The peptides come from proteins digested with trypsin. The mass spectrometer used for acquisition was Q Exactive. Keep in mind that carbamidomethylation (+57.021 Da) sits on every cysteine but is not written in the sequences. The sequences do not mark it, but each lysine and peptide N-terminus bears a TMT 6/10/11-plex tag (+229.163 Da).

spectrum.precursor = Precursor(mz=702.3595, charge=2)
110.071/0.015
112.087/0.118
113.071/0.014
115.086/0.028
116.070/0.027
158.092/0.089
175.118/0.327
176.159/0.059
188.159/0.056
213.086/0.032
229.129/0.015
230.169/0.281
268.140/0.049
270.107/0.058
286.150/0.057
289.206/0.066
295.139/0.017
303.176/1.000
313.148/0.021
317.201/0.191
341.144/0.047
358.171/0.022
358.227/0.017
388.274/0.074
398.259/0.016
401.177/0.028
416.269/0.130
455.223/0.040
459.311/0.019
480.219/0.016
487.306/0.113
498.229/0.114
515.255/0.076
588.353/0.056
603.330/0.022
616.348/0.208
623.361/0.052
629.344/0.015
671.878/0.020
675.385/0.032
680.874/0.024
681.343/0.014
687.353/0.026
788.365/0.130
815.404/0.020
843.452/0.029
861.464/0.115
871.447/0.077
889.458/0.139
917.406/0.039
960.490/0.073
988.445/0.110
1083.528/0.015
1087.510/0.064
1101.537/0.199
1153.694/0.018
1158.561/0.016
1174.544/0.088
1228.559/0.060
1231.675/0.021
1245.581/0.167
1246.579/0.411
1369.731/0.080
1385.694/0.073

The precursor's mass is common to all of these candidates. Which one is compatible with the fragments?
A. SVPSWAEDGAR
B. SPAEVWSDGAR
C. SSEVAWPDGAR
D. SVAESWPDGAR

The peptide is SVAESWPDGAR (D). Count the b and y ions that match: 8 for A, 6 for B, 9 for C and 14 for D.

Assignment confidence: 99%
Fragment assignments: {"175.118": "y1", "303.176": "y3", "515.255": "y5", "788.365": "y7", "917.406": "y8", "988.445": "y9", "1087.510": "y10", "317.201": "b1", "416.269": "b2", "487.306": "b3", "616.348": "b4", "889.458": "b6", "1101.537": "b8", "1158.561": "b9", "158.092": "y1-NH3", "229.129": "y2-NH3", "286.150": "y3-NH3", "401.177": "y4-NH3", "498.229": "y5-NH3", "398.259": "b2-H2O", "871.447": "b6-H2O", "1083.528": "b8-H2O", "289.206": "a1", "388.274": "a2", "459.311": "a3", "588.353": "a4", "861.464": "a6", "213.086": "internal PD", "270.107": "internal PDG", "341.144": "internal PDGA", "112.087": "immonium R-NH3", "230.169": "whole tag"}